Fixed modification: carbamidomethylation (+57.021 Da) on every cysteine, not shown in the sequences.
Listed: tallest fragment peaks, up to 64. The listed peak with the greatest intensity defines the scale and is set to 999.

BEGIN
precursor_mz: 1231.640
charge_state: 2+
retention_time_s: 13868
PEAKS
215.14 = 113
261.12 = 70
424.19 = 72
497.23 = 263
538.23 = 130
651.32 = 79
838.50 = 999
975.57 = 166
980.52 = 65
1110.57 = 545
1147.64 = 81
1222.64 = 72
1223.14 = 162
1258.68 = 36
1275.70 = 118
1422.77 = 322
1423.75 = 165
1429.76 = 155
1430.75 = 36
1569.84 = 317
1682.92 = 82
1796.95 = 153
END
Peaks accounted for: 215.14 a2, 261.12 int PY, 538.23 int PYYN, 651.32 int PYYNL, 838.50 y8, 975.57 y9, 980.52 y17^2, 1110.57 y19^2, 1147.64 y11, 1222.64 prec-H2O^2, 1223.14 prec-H2O^2 iso1, 1258.68 y12-NH3, 1275.70 y12, 1422.77 y13, 1569.84 y14, 1682.92 y15, 1796.95 y16
Leading candidate: ELPYYNLFFQTAHPPALELAK
Probability: 0.99
Runners-up: n/a
Monoisotopic mass: 2461.2682 Da
Intensity explained: 84%
Bonds covered: 10 of 20
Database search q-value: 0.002
Taxon: Pseudomonas putida
Neutral mass: 2461.265 Da

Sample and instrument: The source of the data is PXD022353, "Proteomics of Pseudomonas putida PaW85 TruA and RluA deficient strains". Organism: Pseudomonas putida KT2440. Sample conditions: strain: PaW85 (KT2440 isogenic); material: whole cells; genotype: truA deletion; medium: M9 glucose + casamino acids; time: mid-log phase. The digestion used trypsin. Instrument: LTQ Orbitrap XL.